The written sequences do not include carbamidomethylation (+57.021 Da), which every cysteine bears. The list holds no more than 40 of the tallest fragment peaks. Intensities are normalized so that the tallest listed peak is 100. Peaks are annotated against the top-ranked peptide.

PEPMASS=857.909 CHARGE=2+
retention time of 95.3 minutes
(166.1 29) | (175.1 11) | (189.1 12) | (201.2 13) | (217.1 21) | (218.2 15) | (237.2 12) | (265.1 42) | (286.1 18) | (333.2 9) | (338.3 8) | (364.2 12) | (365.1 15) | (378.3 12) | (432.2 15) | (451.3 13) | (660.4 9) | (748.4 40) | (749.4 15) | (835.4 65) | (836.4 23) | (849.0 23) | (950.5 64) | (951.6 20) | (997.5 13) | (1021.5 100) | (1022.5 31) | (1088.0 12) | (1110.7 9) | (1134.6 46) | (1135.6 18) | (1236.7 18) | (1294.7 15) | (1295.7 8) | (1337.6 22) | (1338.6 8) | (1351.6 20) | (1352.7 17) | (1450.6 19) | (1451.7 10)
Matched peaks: [(1021.5, "y9"), (835.4, "y7"), (950.5, "y8"), (1134.6, "y10"), (748.4, "y6"), (1022.5, "y9 isotope"), (836.4, "y7 isotope"), (849.0, "parent-H2O^2+"), (217.1, "b2"), (951.6, "y8 isotope"), (1351.6, "y12"), (1135.6, "y10 isotope"), (1352.7, "y12 isotope"), (1294.7, "y11"), (749.4, "y6 isotope"), (451.3, "y3"), (364.2, "b3"), (189.1, "a2"), (175.1, "y1"), (338.3, "y2"), (1295.7, "y11 isotope")]
Candidate: SEFGCLADSPSLLYR, 0.99
Modifications: only the fixed ones; Intensity explained: 66%; Backbone bonds with an ion: 11 of 14; Protein: FRAS1-related extracellular matrix protein 2a isoform X1 (frem2a, A0ACD6B5C5); Residues: 2887-2901; Organism: Danio rerio

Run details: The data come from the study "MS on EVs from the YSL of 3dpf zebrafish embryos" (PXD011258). Sample: Danio rerio. The sample: material: extracellular vesicles. enzyme=trypsin. Spectra from LTQ Orbitrap, fragmentation method HCD. Fragment m/z values are accurate only to about 0.5.